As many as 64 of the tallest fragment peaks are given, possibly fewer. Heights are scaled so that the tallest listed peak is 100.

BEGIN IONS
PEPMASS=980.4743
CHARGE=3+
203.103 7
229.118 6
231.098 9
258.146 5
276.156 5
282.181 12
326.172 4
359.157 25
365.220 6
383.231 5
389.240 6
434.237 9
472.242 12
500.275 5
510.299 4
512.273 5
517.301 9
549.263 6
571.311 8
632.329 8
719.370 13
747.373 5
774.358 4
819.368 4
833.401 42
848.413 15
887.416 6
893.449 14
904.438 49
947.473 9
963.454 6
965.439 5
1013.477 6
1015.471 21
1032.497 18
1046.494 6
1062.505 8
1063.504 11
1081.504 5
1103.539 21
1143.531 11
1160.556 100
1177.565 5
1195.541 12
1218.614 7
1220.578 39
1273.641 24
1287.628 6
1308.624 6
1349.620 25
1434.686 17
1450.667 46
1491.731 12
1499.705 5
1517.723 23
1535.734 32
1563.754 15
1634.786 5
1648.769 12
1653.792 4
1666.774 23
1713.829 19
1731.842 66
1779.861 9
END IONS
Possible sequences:
* TEQIVQGHPLDTDTMIGAQASNDQLEK (confidence 0.99)
Modified residues: none; Molecular formula: C122H199N35O47S; Cleavages seen: 18 of 26; Organism: Streptomyces rimosus; Measured neutral mass: 2938.401 Da; Residues whose order the peaks leave open: T1-E2, Q6-H8, P9-D11, T12-D13, S21-N22, E26-K27
Annotation:
ion	m/z
y2	276.156
y3	389.240
y4	517.301
y5	632.329
y7	833.401
y8	904.438
y9	1032.497
y10	1103.539
y11	1160.556
y12	1273.641
b2	231.098
b3	359.157
b4	472.242
b5	571.311
b8	893.449
b11	1218.614
b13	1434.686
b14	1535.734
b15	1666.774
b16	1779.861
y2-H2O	258.146
y4-NH3	500.275
y8-NH3	887.416
y9-NH3	1015.471
y11-NH3	1143.531
b14-H2O	1517.723
b15-H2O	1648.769
a2	203.103
internal LD	229.118
internal PLD	326.172

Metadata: Sampled organism(s): Streptomyces rimosus subsp. rimosus. The sample: material: cells. Peptides were produced with trypsin as the protease. MS used: Q Exactive HF. Multiply charged fragments may be listed at their singly charged m/z, since the data were charge-deconvoluted.